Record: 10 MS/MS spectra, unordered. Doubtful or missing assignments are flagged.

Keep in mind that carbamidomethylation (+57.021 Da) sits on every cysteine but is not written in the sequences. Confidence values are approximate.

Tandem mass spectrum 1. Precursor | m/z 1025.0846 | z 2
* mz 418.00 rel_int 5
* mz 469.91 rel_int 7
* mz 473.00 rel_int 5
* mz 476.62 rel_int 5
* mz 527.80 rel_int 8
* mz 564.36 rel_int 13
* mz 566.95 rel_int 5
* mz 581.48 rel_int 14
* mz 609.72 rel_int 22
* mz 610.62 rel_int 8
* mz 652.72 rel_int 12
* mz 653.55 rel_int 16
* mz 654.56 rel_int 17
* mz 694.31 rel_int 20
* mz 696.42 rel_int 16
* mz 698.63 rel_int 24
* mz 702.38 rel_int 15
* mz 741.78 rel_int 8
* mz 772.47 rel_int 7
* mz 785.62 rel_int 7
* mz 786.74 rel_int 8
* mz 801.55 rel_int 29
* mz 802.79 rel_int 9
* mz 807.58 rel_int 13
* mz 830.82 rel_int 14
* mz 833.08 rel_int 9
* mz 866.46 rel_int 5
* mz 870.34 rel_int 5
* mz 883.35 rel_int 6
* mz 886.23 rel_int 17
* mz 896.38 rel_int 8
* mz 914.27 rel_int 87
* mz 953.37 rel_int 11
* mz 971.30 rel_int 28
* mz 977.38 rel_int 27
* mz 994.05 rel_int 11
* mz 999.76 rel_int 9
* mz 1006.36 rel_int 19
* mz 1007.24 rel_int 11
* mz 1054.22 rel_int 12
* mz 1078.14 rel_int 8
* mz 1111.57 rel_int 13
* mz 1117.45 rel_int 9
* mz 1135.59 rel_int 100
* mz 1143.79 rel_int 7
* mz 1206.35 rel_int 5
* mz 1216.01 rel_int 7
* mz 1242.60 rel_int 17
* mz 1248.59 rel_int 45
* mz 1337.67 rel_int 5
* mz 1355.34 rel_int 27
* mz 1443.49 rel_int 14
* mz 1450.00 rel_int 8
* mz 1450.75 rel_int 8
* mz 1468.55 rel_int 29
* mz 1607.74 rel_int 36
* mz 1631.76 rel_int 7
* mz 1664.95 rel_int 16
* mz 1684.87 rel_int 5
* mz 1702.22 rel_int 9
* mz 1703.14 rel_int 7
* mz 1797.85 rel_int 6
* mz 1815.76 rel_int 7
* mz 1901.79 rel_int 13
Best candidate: [+26.0157]-TGVTGPYVLGTGLILYALSK
Confidence in the match: probable
Modifications: an acetaldehyde adduct on the N-terminus | Explained intensity: 61% | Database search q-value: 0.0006 | From protein: ATP synthase peripheral stalk subunit b, mitochondrial (ATP5PB, P24539)
Fragment assignments:
y11	1135.59
b9	914.27
y12	1248.59
y15	1607.74
b8	801.55
b15	1468.55
b10	971.30
y9	977.38
y6	694.31
a9	886.23
b13	1242.60
y16	1664.95
b7	702.38
y5	581.48
y7	807.58
b12-H2O	1111.57
b10-H2O	953.37
y11-H2O	1117.45
y16++	833.08
b9-H2O	896.38
b15-H2O	1450.75
b18	1815.76
b16	1631.76
b18-H2O	1797.85
y17++	883.35
b17-H2O	1684.87
b14-H2O	1337.67
y4	418.00

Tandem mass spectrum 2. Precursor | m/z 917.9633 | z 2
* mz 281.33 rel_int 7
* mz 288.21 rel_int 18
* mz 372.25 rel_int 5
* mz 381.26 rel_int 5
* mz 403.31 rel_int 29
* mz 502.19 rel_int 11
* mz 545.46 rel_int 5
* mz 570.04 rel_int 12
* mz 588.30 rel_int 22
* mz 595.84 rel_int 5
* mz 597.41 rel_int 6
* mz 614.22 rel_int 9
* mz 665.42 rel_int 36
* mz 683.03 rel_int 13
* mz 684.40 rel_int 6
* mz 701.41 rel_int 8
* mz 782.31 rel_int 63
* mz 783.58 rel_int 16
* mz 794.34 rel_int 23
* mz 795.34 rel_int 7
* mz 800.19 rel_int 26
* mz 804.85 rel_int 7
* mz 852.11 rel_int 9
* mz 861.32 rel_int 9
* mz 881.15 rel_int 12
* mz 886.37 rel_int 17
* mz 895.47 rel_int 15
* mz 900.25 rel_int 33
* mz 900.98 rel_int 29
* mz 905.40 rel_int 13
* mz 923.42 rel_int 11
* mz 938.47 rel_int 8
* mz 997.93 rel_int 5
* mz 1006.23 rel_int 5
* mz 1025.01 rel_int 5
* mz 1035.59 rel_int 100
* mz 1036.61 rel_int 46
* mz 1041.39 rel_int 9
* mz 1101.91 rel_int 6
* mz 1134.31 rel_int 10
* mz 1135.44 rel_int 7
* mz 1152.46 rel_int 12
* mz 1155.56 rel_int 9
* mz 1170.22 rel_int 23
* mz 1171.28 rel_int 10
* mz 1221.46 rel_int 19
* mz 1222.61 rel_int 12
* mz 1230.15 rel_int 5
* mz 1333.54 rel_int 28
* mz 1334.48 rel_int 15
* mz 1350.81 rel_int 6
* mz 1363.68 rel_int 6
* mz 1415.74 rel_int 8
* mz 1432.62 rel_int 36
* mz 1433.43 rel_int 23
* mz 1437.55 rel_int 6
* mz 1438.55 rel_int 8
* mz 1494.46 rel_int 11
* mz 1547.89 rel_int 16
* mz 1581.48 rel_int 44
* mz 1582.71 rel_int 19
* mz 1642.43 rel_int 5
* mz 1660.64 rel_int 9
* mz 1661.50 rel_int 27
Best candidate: [+26.0157]-VQSGSESVIQEYVDLR
Confidence in the match: probable
Modifications: an acetaldehyde adduct on the N-terminus | Explained intensity: 68% | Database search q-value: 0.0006 | From protein: Plectin (PLEC, Q15149)
Fragment assignments:
y8	1035.59
b8-H2O or y14-H2O++	782.31
y8 13C	1036.61
y14	1581.48
y5	665.42
b13	1432.62
y3	403.31
b12	1333.54
b8	800.19
y6	794.34
b13 13C	1433.43
y10	1221.46
y2	288.21
b14	1547.89
b12 13C	1334.48
b9-H2O	895.47
b7-H2O	683.03
y7-NH3	905.40
y10 13C	1222.61
b11-H2O	1152.46
y4	502.19
y13	1494.46
y9	1134.31
b15	1660.64
b6	614.22
b10	1041.39
b7	701.41
b13-NH3	1415.74
y6 13C	795.34
y9 13C	1135.44
y11	1350.81
b6-NH3	597.41
b7-NH3	684.40
y12	1437.55
b4-NH3	381.26

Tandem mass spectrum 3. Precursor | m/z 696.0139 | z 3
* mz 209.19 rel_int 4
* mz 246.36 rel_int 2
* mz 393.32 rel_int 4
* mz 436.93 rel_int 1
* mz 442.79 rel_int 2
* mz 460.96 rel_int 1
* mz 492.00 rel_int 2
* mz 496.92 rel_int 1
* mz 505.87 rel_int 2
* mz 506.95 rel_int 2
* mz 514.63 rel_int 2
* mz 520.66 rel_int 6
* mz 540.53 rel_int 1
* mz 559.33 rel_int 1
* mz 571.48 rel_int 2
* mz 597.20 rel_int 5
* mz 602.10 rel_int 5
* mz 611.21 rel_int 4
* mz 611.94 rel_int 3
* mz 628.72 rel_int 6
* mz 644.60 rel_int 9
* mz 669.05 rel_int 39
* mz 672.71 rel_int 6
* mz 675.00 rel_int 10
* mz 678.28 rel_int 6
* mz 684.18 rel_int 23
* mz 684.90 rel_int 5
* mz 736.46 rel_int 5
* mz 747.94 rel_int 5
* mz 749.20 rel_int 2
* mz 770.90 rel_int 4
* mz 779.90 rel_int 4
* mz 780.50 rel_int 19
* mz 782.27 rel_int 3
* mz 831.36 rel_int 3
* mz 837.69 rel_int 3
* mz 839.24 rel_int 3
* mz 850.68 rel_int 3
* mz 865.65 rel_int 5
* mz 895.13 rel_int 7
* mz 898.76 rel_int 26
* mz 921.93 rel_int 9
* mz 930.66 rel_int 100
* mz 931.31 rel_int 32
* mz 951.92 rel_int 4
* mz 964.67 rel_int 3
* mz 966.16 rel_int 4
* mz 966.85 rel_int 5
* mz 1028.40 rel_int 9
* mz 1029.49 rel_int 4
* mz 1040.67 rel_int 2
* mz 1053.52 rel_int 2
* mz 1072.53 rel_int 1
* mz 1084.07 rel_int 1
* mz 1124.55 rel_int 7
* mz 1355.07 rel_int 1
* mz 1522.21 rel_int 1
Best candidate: [+42.0106]-LAADDFRVKYETELAM[+15.9949]R
Confidence in the match: probable
Modifications: acetylation on the N-terminus and oxidation on M16 | Explained intensity: 42% | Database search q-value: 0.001 | From protein: Keratin, type I cytoskeletal 18 (KRT18, P05783)
Fragment assignments:
y15++ or b8	930.66
y8	1028.40
y15-H2O++ or y15-NH3++	921.93
y16+++	644.60
y14++	895.13
y10++	628.72
y6	736.46
y7	865.65
y14+++	597.20
y16++	966.16
y8 13C	1029.49
y12++	779.90
b2-H2O	209.19
y3	393.32
y13++	837.69
b7	831.36
b9-H2O	1040.67

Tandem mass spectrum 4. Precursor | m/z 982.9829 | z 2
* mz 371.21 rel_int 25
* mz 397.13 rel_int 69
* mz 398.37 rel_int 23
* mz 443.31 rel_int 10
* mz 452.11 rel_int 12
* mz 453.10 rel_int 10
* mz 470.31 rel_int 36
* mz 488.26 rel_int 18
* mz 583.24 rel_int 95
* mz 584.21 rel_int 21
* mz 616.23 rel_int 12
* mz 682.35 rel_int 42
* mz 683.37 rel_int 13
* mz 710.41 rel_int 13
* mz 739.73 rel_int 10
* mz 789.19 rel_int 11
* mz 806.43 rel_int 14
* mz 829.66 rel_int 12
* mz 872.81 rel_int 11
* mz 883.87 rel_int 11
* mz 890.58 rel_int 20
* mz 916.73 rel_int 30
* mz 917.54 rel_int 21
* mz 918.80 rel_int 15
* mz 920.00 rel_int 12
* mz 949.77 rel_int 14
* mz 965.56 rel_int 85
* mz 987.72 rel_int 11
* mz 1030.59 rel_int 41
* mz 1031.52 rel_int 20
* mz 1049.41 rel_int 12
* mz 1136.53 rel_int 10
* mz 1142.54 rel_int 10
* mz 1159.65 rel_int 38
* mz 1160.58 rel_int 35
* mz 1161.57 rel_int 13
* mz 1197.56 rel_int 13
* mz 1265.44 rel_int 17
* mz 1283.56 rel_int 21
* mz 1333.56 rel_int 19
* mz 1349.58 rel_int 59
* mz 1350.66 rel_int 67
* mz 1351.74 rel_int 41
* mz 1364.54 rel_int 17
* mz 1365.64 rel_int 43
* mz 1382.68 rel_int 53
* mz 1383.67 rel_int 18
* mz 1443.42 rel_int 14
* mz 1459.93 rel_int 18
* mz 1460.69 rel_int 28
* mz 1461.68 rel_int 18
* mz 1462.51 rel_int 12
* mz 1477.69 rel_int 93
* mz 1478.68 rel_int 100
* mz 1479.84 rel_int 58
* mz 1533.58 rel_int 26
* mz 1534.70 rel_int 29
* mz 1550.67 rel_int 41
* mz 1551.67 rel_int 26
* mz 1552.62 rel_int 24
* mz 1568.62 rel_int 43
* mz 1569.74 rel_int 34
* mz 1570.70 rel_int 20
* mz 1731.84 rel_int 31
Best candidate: SVTTVQW[+3.9949]ENSFVSVYSK
Confidence in the match: probable
Modifications: oxidation to kynurenine on W7 | Explained intensity: 64% | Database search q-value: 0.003 | From protein: Pre-mRNA-processing-splicing factor 8 (PRPF8, Q6P2Q9)
Fragment assignments:
y12 13C	1478.68
y5	583.24
y12	1477.69
y3	397.13
y11	1349.58
b12	1382.68
b14	1568.62
b12-NH3	1365.64
y6	682.35
y9	1030.59
b14-H2O	1550.67
y10	1159.65
b5-H2O	470.31
y10 13C	1160.58
b14 13C	1569.74
b15	1731.84
y12-NH3	1460.69
b14-H2O 13C	1551.67
b4-H2O	371.21
b11	1283.56
y5 13C	584.21
b5	488.26
y12-NH3 13C	1461.68
b12 13C	1383.67
b11-H2O	1265.44
b12-H2O	1364.54
b7	806.43
y6 13C	683.37
b9	1049.41
b6	616.23
y7	829.66
y13++ or b7-NH3	789.19
b10	1136.53
y10-NH3	1142.54
y12++	739.73

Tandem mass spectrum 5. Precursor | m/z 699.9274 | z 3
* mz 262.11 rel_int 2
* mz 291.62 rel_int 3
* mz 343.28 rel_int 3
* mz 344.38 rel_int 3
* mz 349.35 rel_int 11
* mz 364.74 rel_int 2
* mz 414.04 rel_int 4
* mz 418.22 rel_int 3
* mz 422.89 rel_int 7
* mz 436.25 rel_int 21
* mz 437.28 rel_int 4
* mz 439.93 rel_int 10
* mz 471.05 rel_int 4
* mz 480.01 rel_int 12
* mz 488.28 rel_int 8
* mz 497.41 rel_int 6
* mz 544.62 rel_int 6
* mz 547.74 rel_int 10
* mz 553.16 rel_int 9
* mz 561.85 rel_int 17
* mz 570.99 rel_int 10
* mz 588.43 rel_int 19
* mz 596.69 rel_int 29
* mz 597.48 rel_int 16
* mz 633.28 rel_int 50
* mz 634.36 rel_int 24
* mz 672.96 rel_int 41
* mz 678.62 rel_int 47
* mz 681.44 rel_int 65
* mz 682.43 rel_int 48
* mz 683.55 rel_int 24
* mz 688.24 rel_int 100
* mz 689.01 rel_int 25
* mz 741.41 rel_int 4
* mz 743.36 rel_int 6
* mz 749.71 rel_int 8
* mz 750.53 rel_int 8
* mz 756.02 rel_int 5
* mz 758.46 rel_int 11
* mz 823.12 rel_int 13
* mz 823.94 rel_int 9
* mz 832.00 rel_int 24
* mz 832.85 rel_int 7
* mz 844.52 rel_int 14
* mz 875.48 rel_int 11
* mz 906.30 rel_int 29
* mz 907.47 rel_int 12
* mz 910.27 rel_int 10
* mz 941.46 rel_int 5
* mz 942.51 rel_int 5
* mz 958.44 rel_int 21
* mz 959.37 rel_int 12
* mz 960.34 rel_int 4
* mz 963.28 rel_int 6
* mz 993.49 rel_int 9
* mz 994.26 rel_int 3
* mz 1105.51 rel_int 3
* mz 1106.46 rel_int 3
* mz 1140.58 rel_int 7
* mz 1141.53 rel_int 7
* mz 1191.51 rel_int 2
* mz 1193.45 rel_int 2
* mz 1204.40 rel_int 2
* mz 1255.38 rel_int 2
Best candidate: GGHM[+15.9949]DDGGYSM[+31.9898]NFNMSSSR
Confidence in the match: probable
Modifications: oxidation on M4 and dioxidation on M11 | Explained intensity: 35% | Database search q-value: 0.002
Fragment assignments:
y6	681.44
y11++	678.62
y10++	596.69
b9	906.30
b15++	832.00
y4	436.25
b15-H2O++	823.12
b9 13C	907.47
y3	349.35
b16++	875.48
b10	993.49
y9++	553.16
b10-H2O++	488.28
b10++	497.41
b8	743.36
y8	942.51
y4 13C	437.28
y9	1105.51
y4-H2O	418.22
y2	262.11

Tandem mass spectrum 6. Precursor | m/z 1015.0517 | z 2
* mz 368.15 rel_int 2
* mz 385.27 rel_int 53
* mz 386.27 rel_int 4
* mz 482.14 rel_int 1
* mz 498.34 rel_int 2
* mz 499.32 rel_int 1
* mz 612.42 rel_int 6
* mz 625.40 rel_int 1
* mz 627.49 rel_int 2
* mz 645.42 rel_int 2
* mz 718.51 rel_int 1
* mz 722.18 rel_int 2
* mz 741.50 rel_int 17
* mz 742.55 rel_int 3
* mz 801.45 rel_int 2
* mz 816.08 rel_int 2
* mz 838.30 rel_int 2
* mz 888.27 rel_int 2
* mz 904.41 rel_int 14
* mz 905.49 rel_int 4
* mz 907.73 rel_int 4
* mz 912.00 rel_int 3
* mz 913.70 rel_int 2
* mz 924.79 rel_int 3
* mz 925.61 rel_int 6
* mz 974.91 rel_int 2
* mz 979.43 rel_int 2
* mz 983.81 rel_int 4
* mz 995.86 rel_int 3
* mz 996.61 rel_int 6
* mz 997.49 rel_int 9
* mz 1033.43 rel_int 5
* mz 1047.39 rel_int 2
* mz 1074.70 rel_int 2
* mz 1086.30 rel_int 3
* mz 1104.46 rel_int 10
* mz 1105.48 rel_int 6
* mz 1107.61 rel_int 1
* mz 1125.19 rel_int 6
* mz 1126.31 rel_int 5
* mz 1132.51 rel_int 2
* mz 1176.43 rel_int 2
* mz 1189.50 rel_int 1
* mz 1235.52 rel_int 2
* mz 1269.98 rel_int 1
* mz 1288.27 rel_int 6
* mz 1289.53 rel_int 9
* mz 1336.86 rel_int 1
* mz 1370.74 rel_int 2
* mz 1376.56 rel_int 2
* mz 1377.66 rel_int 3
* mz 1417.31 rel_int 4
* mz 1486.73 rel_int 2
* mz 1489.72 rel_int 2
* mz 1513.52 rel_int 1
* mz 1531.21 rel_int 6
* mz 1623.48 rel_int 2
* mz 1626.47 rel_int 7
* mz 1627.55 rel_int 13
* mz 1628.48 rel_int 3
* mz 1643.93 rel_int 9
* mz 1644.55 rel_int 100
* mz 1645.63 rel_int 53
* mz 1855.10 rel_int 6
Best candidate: GLIE[+14.0157]IISNAAEYENIPIR
Confidence in the match: probable
Modifications: methylation on E4 | Explained intensity: 73% | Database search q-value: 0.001 | From protein: U5 small nuclear ribonucleoprotein 200 kDa helicase (SNRNP200, O75643)
Fragment assignments:
b15	1644.55
y3	385.27
b15 13C	1645.63
y6	741.50
y7	904.41
b15-NH3	1627.55
y9	1104.46
y11	1289.53
y9 13C	1105.48
b10	996.61
b9	925.61
y5	612.42
b17	1855.10
y8	1033.43
y3 13C	386.27
y7 13C	905.49
b15-NH3 13C	1628.48
y9-H2O	1086.30
y6 13C	742.55
y12	1376.56
y4	498.34

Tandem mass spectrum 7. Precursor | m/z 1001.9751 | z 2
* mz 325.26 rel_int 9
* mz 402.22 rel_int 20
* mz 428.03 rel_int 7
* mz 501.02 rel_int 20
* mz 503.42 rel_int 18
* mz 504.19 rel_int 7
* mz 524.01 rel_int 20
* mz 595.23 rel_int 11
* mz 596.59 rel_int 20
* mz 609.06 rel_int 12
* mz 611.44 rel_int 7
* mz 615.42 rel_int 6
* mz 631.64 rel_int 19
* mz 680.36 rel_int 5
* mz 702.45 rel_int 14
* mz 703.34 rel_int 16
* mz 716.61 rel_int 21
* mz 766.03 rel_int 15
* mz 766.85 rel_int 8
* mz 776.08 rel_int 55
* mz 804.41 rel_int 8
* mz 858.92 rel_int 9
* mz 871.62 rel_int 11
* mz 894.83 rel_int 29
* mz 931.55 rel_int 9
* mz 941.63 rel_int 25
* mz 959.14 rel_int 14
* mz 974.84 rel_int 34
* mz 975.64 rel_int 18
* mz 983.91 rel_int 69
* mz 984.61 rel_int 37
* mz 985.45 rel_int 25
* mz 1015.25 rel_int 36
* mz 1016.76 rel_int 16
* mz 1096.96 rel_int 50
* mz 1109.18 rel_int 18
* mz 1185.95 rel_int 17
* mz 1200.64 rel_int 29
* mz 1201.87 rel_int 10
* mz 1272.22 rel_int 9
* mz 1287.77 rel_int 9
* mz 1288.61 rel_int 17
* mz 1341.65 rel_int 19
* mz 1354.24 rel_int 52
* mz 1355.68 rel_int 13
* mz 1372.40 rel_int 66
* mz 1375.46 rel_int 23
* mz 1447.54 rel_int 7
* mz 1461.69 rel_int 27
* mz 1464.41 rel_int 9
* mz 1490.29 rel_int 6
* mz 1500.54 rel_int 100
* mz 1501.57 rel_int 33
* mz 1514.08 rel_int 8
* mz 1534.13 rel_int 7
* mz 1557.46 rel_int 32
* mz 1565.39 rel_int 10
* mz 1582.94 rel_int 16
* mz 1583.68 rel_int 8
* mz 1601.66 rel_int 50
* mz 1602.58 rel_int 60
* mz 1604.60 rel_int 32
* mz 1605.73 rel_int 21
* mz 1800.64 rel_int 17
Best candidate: AAQQ[+0.9840]AASSSGQGQQAQTPTGK
Confidence in the match: outside chance
Other candidates: AAQ[+0.9840]QAASSSGQGQQAQTPTGK (outside chance); AAQQAASSSGQGQ[+0.9840]QAQTPTGK (outside chance); AAQQAASSSGQ[+0.9840]GQQAQTPTGK (outside chance)
Too few site-determining ions to place the modification firmly.
Fragment assignments for the leading candidate:
b16	1500.54
b15	1372.40
b17 13C	1602.58
b17	1601.66
y10	1015.25
b16 13C	1501.57
y12	1200.64
y15	1461.69
b6-H2O	524.01
y4	402.22
y5	503.42
y7	702.45
b15-NH3	1355.68
y13	1287.77
b17-H2O	1583.68
b7-H2O	611.44

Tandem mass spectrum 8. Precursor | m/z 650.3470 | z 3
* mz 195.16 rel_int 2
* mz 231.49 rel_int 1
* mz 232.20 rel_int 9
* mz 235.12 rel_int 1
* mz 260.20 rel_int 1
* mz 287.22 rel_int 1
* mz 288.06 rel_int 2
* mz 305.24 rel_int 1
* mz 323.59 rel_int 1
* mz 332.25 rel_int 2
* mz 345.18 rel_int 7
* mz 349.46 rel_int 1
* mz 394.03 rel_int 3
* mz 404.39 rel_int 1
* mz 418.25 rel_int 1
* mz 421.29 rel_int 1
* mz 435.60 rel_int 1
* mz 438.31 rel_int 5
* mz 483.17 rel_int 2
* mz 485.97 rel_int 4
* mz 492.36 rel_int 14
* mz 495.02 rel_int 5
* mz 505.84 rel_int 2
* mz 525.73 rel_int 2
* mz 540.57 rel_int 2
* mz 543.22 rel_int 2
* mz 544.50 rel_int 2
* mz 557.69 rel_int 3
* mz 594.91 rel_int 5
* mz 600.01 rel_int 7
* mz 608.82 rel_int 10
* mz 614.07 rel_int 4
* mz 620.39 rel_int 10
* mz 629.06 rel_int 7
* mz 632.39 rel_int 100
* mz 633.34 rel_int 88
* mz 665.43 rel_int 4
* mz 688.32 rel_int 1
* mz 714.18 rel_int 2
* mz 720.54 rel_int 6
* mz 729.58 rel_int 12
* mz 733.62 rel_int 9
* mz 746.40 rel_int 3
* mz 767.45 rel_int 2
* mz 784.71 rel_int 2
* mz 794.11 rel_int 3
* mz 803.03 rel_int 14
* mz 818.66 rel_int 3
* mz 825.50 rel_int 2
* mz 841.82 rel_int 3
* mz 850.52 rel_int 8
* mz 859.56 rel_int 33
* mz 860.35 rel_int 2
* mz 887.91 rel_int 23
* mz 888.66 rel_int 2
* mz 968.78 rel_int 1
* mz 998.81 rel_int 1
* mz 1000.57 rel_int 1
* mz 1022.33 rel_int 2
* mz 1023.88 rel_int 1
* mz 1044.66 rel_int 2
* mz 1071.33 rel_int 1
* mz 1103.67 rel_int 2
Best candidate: GRW[+3.9949]TELGALDILQM[+15.9949]LGR
Confidence in the match: favoured
Fragment assignments:
b15++	859.56
b16++	887.91
b14++	803.03
y4	492.36
b13++	729.58
b11++	608.82
y5	620.39
y6	733.62
y2	232.20
b15-H2O++	850.52
y3	345.18
b11-H2O++	600.01
b13-H2O++	720.54
b9++	495.02
b8++	438.31
b12++	665.43
b9-H2O++	485.97
b14-H2O++	794.11

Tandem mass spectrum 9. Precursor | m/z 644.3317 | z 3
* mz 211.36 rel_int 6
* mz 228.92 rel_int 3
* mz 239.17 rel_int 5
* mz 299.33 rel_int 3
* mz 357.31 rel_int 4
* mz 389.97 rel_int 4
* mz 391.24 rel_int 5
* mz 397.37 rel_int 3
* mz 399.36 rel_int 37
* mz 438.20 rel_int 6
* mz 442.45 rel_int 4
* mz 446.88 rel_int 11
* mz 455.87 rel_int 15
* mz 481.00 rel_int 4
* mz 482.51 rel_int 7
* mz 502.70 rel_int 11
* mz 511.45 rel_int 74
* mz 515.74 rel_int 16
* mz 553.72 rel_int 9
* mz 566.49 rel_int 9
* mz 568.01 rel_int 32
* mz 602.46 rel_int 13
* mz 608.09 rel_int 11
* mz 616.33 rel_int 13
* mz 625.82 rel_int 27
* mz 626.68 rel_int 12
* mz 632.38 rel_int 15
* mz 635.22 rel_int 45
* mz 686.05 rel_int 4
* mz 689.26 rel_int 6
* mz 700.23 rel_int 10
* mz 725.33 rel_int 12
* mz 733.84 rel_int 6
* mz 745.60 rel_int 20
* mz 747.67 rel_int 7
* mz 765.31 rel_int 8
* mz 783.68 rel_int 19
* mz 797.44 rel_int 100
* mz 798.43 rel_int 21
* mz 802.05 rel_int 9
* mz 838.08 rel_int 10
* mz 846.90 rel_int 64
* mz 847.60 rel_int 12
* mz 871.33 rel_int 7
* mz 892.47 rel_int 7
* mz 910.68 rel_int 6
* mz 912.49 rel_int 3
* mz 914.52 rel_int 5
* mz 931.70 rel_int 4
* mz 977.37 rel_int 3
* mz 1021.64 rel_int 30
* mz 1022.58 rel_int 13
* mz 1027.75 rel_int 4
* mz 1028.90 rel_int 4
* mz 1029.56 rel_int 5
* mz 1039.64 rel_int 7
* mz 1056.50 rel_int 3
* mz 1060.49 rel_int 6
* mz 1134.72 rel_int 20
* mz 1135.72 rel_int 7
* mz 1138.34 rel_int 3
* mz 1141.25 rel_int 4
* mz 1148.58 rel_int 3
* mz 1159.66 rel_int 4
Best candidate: [+26.0157]-VLSRPNAQELPSM[+15.9949]YQR
Confidence in the match: outside chance
Fragment assignments:
y6	797.44
b9++	511.45
y14++	846.90
y6++	399.36
b10++	568.01
b9	1021.64
y6 13C	798.43
b10	1134.72
y7++	455.87
b9 13C	1022.58
b11++	616.33
y12++	725.33
b9-H2O++ or b9-NH3++	502.70
b8++	446.88
y5	700.23
y14-H2O++	838.08
b4	482.51
y8	1039.64
b10 13C	1135.72
y7	910.68
a2	211.36
b2	239.17

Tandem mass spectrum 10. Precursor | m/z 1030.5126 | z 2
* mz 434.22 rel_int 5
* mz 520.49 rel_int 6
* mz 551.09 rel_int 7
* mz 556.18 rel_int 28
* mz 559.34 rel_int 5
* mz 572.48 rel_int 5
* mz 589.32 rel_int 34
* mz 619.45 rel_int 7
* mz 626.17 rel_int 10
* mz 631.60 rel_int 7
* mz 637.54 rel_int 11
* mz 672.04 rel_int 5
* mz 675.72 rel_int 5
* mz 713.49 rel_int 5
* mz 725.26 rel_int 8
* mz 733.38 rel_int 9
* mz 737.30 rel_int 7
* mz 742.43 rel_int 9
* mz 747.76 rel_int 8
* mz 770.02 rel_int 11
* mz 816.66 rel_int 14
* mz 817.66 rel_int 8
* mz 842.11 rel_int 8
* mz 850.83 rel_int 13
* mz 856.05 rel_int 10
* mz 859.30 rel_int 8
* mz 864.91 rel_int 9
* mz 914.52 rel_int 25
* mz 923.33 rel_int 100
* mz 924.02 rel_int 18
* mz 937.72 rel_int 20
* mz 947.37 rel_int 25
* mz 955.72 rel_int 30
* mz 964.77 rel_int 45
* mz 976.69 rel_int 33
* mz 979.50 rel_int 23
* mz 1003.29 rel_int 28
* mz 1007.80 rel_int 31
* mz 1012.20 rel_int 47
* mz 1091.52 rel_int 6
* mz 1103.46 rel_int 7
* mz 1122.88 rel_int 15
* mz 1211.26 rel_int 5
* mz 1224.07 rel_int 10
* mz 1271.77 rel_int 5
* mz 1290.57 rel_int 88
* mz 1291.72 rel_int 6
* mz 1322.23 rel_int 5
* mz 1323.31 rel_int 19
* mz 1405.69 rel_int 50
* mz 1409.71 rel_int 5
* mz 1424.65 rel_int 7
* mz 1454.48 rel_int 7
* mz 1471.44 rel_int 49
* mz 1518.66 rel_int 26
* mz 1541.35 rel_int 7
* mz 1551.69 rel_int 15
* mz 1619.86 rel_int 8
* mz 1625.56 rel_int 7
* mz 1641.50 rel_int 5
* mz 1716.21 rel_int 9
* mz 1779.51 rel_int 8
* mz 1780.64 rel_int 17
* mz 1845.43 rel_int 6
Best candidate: TLPETLDPAE[+14.0157]YNISPETR
Confidence in the match: probable
Modifications: methylation on E10 | Explained intensity: 37% | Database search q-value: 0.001 | From protein: NADH dehydrogenase [ubiquinone] 1 beta subcomplex subunit 4 (NDUFB4, O95168)
Fragment assignments:
y16++	923.33
y11	1290.57
y12	1405.69
y5	589.32
y13	1518.66
y16-H2O++	914.52
y8	979.50
y7	816.66
a7	742.43
y7 13C	817.66
y14	1619.86
y11 13C	1291.72
y5-NH3	572.48

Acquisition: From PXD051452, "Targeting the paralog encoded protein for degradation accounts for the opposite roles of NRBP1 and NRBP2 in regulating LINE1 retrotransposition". The specimen is from Homo sapiens. The study asks how the paralogous pseudokinases NRBP1 and NRBP2 regulate LINE1 retrotransposition. Endogenous NRBP1/2 was immunoprecipitated from MCF-7 cells with an antibody recognising both proteins and compared with a normal rabbit IgG control, in three replicates, to define the interactome. The digestion used trypsin. Fragments were measured at unit resolution, so match them within 0.5 m/z.